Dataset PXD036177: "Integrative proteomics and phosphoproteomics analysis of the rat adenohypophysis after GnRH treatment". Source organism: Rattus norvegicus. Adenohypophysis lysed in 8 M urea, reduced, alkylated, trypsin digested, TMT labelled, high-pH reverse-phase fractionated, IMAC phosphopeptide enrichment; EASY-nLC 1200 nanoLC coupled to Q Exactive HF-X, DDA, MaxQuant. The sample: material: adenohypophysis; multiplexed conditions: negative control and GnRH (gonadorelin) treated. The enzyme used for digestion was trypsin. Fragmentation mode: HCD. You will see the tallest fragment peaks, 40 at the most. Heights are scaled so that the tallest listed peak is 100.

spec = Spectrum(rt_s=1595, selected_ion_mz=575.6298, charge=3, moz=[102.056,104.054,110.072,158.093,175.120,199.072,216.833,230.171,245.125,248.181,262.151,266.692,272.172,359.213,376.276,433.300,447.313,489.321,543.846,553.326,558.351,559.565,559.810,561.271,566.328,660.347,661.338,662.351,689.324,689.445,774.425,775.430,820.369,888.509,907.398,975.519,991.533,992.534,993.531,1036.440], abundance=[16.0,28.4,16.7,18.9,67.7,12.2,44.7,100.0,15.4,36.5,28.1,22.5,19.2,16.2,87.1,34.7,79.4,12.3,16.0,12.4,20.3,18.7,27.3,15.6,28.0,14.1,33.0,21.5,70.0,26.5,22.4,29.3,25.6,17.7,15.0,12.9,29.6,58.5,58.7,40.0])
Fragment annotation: {"y1 +K[TMT6plex]": 376.28, "y2 +A": 447.31, "y4 +IE": 689.45, "b3 +[TMT6plex]-NC[Carbamidomethyl]G": 561.27, "b4 +Q": 689.32, "b5 +M": 820.37, "b6 +S": 907.40, "b7 +E": 1036.44, "y3-18": 558.35, "imm. E": 102.06, "imm. M": 104.05, "intact tag": 230.17}
ID: [TMT6plex]-NC[Carbamidomethyl]GQMSEIEAK[TMT6plex]
Confidence: very strong
Modifications: a TMT 6/10/11-plex tag on the N-terminus, carbamidomethylation on C2 and a TMT 6/10/11-plex tag on K11
Cleavages seen: 7 of 10
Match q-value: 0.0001
Source protein: Talin 1 (Tln1, G3V852)
Residues: 285-295
Organism: Rattus norvegicus